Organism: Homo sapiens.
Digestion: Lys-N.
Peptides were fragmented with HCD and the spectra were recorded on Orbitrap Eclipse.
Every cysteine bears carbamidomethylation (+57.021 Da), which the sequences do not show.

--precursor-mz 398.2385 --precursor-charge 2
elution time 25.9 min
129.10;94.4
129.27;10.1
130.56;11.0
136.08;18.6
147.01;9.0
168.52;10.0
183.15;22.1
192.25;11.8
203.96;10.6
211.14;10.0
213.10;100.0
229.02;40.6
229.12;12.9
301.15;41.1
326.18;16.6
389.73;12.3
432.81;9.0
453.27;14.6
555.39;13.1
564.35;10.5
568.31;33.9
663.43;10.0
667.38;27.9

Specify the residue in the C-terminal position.
G, glycine.

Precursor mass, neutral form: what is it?
Mass (neutral) 794.462 Da, computed as (m/z − 1.00728) × 2.

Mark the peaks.
y2 213.10, y3 326.18, y5 568.31, y6 667.38, b2-NH3 211.14, b4-NH3 453.27, prec-NH3²⁺ 389.73

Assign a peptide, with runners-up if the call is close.
KVELIHG
Confidence: 0.98